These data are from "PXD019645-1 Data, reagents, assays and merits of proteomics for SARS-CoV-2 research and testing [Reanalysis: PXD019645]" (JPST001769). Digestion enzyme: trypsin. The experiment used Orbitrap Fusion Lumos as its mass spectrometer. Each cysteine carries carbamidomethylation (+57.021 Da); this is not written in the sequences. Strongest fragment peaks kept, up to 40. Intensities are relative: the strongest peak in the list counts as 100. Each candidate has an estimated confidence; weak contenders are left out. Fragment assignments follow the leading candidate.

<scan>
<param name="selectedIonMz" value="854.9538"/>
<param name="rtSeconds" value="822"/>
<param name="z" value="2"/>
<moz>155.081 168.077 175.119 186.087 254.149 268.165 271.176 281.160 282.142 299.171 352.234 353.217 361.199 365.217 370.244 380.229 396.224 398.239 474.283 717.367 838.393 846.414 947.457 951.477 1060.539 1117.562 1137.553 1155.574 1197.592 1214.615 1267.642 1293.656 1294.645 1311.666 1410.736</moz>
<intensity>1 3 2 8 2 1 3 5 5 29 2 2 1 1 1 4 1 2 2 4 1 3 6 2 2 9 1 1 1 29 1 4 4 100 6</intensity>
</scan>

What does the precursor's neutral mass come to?
The m/z less the proton mass (1.00728), all multiplied by 2, is 1707.893 Da.

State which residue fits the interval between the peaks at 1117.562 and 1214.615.
The interval measures 97.053 and matches proline (P), residue mass 97.053.

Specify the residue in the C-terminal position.
Arginine (R)

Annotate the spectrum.
y1 +R: 175.119
y2 +W: 361.199
y3 +L: 474.283
y5 +NE: 717.367
y6 +E: 846.414
y7 +T: 947.457
y8 +L: 1060.539
y9 +G: 1117.562
y10 +P: 1214.615
y11 +P: 1311.666
y12 +V: 1410.736
b2 +QG: 186.087
b3 +I: 299.171
b4 +V: 398.239
y10-NH3: 1197.592
y11-H2O: 1293.656
y11-NH3: 1294.645
b2-H2O: 168.077
b3-H2O: 281.160
b3-NH3: 282.142
b4-H2O: 380.229
a3: 271.176
a4: 370.244
PG internal: 155.081
PGL internal: 268.165
PPGL internal: 365.217

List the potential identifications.
QGIVPPGLTENELWR, 0.99

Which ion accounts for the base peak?
m/z 1311.666 is identified as y11, representing the last 11 residues (PPGLTENELWR), charge 1+.

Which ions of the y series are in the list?
y1, y2, y3, y5, y6, y7, y8, y9, y10, y11 and y12.

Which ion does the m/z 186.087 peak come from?
That's b2 at m/z 186.087, in other words the first 2 residues (QG), charge 1+.